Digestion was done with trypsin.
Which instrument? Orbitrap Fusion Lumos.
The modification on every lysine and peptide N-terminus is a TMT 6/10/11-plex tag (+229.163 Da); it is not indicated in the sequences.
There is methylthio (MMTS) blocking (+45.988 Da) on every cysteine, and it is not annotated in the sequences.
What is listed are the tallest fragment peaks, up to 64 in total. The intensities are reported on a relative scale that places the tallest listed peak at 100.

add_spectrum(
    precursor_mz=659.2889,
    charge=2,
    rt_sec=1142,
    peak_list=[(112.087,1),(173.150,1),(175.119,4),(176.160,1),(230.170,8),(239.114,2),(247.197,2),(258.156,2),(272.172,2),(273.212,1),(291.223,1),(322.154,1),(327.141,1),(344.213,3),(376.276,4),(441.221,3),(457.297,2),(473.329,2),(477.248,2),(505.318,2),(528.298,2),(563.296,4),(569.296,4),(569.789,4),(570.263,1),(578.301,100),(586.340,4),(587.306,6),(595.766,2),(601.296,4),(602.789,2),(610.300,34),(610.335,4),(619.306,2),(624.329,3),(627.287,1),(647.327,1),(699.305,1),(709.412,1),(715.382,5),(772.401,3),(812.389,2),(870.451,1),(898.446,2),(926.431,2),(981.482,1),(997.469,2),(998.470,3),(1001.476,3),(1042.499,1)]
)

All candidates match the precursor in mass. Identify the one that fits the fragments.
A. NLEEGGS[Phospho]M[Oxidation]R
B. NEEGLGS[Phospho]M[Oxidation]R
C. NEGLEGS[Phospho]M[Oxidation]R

A, i.e. NLEEGGS[Phospho]M[Oxidation]R. Matched b and y fragment ions: 7 for A, 4 for B and 4 for C.

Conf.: confident
Fragment matches:
112.087 → immonium R-NH3
175.119 → y1
230.170 → cleaved tag
258.156 → y2-CH4SO
322.154 → y2
344.213 → b1
457.297 → b2
586.340 → b3
610.300 → precursor-H3PO4²⁺
627.287 → precursor-CH4SO²⁺
715.382 → b4
772.401 → b5
898.446 → b7-H3PO4